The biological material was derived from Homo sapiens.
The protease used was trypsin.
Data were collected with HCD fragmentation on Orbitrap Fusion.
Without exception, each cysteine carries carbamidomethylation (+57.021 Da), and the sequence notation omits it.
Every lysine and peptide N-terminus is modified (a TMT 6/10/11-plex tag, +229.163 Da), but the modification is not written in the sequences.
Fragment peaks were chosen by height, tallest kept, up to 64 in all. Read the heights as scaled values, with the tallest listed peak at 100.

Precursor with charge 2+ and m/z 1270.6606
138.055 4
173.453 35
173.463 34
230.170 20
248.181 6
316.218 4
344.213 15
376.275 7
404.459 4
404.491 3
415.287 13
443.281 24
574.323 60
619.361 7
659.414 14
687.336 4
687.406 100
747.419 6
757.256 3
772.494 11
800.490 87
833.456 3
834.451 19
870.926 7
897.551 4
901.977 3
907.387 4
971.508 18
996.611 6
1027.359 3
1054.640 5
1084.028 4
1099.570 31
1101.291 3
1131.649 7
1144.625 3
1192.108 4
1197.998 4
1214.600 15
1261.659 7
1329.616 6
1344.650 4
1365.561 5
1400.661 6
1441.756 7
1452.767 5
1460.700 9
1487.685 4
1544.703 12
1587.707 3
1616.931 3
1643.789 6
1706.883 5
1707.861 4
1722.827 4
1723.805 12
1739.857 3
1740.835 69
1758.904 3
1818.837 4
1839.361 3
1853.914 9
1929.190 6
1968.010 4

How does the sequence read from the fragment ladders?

Precursor: m/z 1270.6606; charge: 2+; neutral mass: 2539.307 Da.

y series (read from the C-terminus; start 19.018, water plus a proton):
y1 376.275: +357.257 = K(+229.16)
y3 619.361: +243.086 = a gap consistent with D + Q, or E + N, or G + W
y4 747.419: +128.058 = Q
y5 834.451: +87.032 = S
y6 971.508: +137.057 = H
y? 1099.570: +128.062 = a gap consistent with Q, or A + G
y? 1214.600: +115.030 = D
y? 1329.616: +115.016 = D
y? 1400.661: +71.045 = A
y? 1487.685: +87.024 = S
y? 1544.703: +57.018 = G
y? 1643.789: +99.086 = V
y? 1740.835: +97.046 = P
y? 1853.914: +113.079 = L/I
From the last y ion up to MH+: 686.40 = residues left unassigned

Reading from the N-terminal end, the b series starts at a proton (1.007):
b1 344.213: +343.206 = N with the terminal +229.16
b2 443.281: +99.068 = V
b3 574.323: +131.042 = M
b4 687.406: +113.083 = L/I
b5 800.490: +113.084 = L/I
b6 897.551: +97.061 = P
b7 996.611: +99.060 = V
b? 1441.756: +445.145 = residues left unassigned
b? 1706.883: +265.127 = a gap consistent with H + Q

So far the sequence reads NVMLLPVGSADD[128.062]HSQ[243.086]K, with masses in place of the unread parts. Mass does not tell L from I, so L stands for either.

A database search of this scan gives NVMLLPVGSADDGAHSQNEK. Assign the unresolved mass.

GA accounts for the 128.062 gap (calc. 128.059).
NE accounts for the 243.086 gap (calc. 243.086).
Whole peptide: calculated 2539.311 Da, measured 2539.307.

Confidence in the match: secure, 99%
Peak annotations: 376.275 [y_1], 619.361 [y_3], 747.419 [y_4], 834.451 [y_5], 971.508 [y_6], 1099.570 [y_8], 1214.600 [y_9], 1329.616 [y_10], 1400.661 [y_11], 1487.685 [y_12], 1544.703 [y_13], 1643.789 [y_14], 1740.835 [y_15], 870.926 [y_15^2], 1853.914 [y_16], 344.213 [b_1], 443.281 [b_2], 574.323 [b_3], 687.406 [b_4], 800.490 [b_5], 897.551 [b_6], 996.611 [b_7], 1441.756 [b_12], 1706.883 [b_15], 1722.827 [y_15-H2O], 1723.805 [y_15-NH3], 316.218 [a_1], 415.287 [a_2], 659.414 [a_4], 772.494 [a_5], 1261.659 [p-H2O^2], 230.170 [whole tag]